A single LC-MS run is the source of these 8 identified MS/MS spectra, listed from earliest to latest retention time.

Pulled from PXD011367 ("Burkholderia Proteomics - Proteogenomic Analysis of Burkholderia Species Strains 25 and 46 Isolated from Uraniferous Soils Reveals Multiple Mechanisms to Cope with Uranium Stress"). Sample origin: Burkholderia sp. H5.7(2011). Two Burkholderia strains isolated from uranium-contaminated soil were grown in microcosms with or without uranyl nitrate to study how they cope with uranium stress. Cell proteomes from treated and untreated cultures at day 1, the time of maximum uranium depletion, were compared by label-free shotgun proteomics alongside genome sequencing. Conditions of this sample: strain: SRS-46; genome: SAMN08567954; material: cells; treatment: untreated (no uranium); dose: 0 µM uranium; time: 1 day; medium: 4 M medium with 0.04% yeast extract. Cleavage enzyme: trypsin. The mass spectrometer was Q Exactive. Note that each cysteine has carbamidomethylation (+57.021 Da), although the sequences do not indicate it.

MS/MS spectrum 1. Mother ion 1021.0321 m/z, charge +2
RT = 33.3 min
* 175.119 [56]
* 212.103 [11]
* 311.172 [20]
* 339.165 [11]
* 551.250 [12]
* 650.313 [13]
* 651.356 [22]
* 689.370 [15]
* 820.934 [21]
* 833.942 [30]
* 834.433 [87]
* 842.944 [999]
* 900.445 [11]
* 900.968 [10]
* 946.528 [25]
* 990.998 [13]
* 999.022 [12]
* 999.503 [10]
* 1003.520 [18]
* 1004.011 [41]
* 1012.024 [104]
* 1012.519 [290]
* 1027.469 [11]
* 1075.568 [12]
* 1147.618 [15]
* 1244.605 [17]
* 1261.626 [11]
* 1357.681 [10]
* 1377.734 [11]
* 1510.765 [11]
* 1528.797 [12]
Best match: QIDPNVIGEEHYTITRR
Probability correct: 0.90
Intensity explained: 89%; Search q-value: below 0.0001
Explained peaks:
* 842.94 = y14^2
* 1012.52 = p-17^2
* 1012.02 = p-18^2
* 834.43 = y14-17^2
* 175.12 = y1
* 833.94 = y14-18^2
* 946.53 = y7
* 311.17 = PNV internal
* 1244.61 = y10-17
* 650.31 = b6-17
* 551.25 = b5-17
* 1075.57 = y8
* 900.45 = y15^2
* 1261.63 = y10
* 339.17 = b3-18
* 212.10 = PN internal
* 1357.68 = y11-17

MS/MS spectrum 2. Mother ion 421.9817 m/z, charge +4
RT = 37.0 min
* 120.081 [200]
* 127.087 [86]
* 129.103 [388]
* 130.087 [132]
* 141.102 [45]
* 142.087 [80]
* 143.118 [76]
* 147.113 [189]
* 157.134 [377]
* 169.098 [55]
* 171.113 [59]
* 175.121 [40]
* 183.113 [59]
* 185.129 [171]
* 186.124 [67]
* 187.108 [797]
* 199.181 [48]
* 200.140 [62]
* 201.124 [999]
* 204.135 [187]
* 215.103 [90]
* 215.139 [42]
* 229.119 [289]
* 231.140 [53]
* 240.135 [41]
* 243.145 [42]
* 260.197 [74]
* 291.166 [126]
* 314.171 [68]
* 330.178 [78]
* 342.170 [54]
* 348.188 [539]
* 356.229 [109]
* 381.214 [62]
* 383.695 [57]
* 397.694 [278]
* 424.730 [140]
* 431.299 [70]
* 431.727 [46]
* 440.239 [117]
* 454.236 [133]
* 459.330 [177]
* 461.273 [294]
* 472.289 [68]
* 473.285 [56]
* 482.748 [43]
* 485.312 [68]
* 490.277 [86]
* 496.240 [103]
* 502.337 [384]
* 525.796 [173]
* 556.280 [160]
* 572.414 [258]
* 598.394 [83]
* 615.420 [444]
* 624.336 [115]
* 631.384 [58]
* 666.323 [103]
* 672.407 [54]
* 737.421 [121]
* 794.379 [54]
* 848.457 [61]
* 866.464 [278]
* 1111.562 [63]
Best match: KEVGDHQLFGILGSGK
Probability correct: 0.99
Intensity explained: 40%; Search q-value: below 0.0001
Explained peaks:
* 187.11 = y2-17
* 348.19 = y4
* 129.10 = y1-18
* 461.27 = y5
* 397.69 = b7^2
* 120.08 = imm. F
* 147.11 = y1
* 204.14 = y2
* 556.28 = b10^2
* 454.24 = b8^2
* 130.09 = y1-17
* 291.17 = y3
* 666.32 = b6
* 330.18 = y4-18
* 186.12 = y2-18
* 1111.56 = b10
* 381.21 = y8-17^2
* 631.38 = y7
* 794.38 = b7
* 231.14 = y5^2
* 240.14 = b2-18

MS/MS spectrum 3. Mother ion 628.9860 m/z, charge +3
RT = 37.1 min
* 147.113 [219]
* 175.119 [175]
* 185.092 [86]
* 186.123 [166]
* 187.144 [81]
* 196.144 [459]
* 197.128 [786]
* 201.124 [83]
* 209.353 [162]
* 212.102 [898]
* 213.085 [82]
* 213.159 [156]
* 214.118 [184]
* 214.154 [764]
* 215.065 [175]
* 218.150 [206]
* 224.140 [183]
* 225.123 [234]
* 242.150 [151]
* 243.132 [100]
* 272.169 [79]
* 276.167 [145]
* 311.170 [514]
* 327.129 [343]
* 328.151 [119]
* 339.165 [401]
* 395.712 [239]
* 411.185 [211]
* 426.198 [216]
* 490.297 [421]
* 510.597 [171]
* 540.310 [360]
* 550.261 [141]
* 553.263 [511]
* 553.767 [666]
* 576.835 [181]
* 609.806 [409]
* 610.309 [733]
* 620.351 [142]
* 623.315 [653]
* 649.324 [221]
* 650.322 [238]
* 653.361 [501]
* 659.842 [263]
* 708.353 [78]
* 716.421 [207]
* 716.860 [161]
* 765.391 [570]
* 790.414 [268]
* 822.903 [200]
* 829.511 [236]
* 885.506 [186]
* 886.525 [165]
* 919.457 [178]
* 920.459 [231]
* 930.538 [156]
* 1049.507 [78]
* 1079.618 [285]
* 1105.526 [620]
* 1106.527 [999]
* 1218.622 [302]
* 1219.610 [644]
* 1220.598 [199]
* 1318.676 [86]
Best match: QIDPNVIGEEHYTITR
Probability correct: 0.99
Intensity explained: 45%; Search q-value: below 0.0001
Explained peaks:
* 214.15 = a2
* 553.77 = y9^2 13C
* 623.32 = p-17^3
* 1105.53 = y9
* 311.17 = PNV internal
* 553.26 = y9^2
* 653.36 = y5
* 490.30 = y4
* 609.81 = y10^2
* 339.17 = b3-18
* 327.13 = DPN internal
* 1218.62 = y10
* 790.41 = y6
* 395.71 = y6^2
* 650.32 = b6-17
* 225.12 = b2-17
* 649.32 = b6-18
* 426.20 = DPNV internal
* 224.14 = b2-18
* 919.46 = y7
* 175.12 = y1
* 186.12 = y3-18^2
* 242.15 = b2
* 276.17 = y2
* 550.26 = b5-18

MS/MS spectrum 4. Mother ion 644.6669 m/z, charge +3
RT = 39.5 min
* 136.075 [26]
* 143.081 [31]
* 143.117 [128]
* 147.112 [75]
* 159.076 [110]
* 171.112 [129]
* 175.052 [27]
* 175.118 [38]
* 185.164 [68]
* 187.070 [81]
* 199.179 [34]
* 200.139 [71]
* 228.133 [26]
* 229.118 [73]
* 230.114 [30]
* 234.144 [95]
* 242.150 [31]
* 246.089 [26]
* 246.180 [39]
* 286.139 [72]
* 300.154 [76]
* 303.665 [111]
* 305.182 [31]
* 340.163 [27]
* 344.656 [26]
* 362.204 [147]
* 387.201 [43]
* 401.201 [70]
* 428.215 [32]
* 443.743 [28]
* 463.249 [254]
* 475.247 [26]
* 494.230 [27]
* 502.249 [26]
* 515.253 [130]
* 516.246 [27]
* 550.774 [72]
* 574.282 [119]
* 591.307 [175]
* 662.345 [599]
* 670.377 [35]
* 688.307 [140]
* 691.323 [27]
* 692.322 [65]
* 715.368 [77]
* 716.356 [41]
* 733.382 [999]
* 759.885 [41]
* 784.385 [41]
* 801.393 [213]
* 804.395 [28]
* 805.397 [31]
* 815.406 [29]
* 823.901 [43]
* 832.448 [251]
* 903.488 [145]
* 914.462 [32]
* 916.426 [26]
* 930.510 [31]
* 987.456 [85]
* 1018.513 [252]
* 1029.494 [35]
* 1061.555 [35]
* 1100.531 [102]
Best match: LMEQEGLIWTHRYQK
Probability correct: 0.85
Intensity explained: 19%; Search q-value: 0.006
Explained peaks:
* 1018.51 = y7
* 832.45 = y6
* 801.39 = b7
* 688.31 = b6
* 1100.53 = b9
* 147.11 = y1
* 914.46 = b8
* 815.41 = y6-17
* 136.08 = imm. Y

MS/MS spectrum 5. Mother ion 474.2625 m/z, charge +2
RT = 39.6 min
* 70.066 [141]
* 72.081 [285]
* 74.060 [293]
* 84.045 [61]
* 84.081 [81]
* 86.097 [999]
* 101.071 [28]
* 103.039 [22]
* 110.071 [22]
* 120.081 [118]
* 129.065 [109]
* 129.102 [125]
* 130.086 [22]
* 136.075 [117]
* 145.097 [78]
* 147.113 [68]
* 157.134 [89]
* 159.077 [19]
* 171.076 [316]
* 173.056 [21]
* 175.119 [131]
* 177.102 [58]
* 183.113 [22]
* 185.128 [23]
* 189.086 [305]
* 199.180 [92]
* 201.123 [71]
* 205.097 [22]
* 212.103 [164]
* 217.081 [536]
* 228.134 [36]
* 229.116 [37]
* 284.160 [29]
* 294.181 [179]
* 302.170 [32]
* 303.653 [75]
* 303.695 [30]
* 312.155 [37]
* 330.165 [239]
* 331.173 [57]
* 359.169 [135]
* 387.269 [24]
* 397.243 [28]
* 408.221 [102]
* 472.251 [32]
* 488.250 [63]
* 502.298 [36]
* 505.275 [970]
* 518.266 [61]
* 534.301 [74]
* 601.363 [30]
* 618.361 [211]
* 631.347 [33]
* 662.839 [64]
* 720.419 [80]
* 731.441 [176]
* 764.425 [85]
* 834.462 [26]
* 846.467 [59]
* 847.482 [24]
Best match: TDLLPNFK
Probability correct: 0.99
Intensity explained: 69%; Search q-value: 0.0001
Explained peaks:
* 86.10 = imm. L/I
* 505.28 = y4
* 217.08 = b2
* 189.09 = a2
* 74.06 = a1
* 330.17 = b3
* 618.36 = y5
* 294.18 = y2
* 731.44 = y6
* 212.10 = PN internal
* 70.07 = imm. P
* 359.17 = PNF internal
* 129.10 = y1-18
* 120.08 = imm. F
* 408.22 = y3
* 84.08 = imm. K-17
* 201.12 = DL-28 internal
* 147.11 = y1
* 488.25 = y4-17
* 846.47 = y7
* 312.16 = b3-18
* 229.12 = DL internal
* 302.17 = a3
* 472.25 = LPNF internal
* 130.09 = y1-17

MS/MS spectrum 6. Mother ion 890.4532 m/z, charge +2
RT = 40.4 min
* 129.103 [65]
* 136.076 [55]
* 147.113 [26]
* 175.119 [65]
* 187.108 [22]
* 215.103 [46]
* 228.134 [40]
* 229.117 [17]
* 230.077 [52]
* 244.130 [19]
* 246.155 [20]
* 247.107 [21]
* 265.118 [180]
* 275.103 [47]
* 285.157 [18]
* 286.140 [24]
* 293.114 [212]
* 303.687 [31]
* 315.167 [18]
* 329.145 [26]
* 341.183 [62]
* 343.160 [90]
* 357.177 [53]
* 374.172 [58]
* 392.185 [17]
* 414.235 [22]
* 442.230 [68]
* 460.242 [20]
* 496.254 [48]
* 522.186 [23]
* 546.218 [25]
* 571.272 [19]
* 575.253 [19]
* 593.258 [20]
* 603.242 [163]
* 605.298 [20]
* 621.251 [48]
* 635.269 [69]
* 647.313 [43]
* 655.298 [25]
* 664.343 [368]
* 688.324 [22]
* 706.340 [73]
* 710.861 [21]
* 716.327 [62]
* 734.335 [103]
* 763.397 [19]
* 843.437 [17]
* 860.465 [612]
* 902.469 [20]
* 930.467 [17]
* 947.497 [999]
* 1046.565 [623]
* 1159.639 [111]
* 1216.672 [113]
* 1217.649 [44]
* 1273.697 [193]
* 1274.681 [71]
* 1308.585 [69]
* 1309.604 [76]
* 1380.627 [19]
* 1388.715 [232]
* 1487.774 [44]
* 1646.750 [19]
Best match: EYVDGGLVSPVPASYAR
Probability correct: 0.99
Intensity explained: 83%; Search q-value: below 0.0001
Explained peaks:
* 947.50 = y9
* 1046.57 = y10
* 860.47 = y8
* 664.34 = y6
* 1388.72 = y14
* 293.11 = b2
* 1273.70 = y13
* 265.12 = a2
* 603.24 = b6-18
* 1216.67 = y12
* 1159.64 = y11
* 734.34 = b7
* 343.16 = DGGL internal
* 706.34 = a7
* 175.12 = y1
* 716.33 = b7-18
* 374.17 = b3-18
* 136.08 = imm. Y
* 230.08 = DGG internal
* 496.25 = y4
* 621.25 = b6
* 275.10 = b2-18
* 215.10 = VD internal
* 1487.77 = y15
* 647.31 = y6-17
* 228.13 = GGL internal
* 329.15 = VDGG internal
* 546.22 = b5-18
* 187.11 = VS internal
* 246.16 = y2
* 593.26 = a6
* 763.40 = y7
* 392.19 = b3
* 930.47 = y9-17
* 843.44 = y8-17

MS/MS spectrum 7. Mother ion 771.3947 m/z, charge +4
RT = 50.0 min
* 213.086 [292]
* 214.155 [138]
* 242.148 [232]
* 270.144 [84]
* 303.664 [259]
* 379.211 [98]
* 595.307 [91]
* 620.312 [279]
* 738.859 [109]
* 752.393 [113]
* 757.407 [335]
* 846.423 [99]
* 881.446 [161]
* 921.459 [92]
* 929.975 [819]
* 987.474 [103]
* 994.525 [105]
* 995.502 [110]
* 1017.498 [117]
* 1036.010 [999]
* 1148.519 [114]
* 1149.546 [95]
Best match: QILQETGLEPDPATLAEKMEMPEDKIR
Probability correct: 0.90
Intensity explained: 91%; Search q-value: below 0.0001
Explained peaks:
* 1036.01 = y18^2
* 929.98 = y16^2
* 757.41 = y6
* 213.09 = PD internal
* 620.31 = y16^3
* 242.15 = b2
* 881.45 = y15^2
* 214.16 = a2
* 1017.50 = y8
* 1148.52 = y9
* 752.39 = b7-18
* 995.50 = b9-17
* 738.86 = y12^2
* 994.53 = b9-18
* 987.47 = y17^2
* 379.21 = y6^2
* 921.46 = y16-17^2
* 595.31 = b5-17
* 270.14 = PAT internal

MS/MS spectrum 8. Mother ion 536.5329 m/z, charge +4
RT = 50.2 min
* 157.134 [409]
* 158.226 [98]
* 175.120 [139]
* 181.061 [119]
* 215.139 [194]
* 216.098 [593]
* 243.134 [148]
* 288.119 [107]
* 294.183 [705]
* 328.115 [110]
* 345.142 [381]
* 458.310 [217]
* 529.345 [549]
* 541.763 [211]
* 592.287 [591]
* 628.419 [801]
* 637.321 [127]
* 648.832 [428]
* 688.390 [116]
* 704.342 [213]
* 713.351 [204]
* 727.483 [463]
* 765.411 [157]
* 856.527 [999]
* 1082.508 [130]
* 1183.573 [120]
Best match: VKLEFTELTDAMKDVEFK
Probability correct: 0.90
Intensity explained: 36%; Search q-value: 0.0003
Explained peaks:
* 294.18 = y2
* 592.29 = y10^2
* 648.83 = y11^2
* 704.34 = y12-18^2
* 541.76 = y9^2
* 713.35 = y12^2
* 765.41 = y6
* 1082.51 = y9
* 637.32 = y5
* 1183.57 = y10
* 288.12 = TDA internal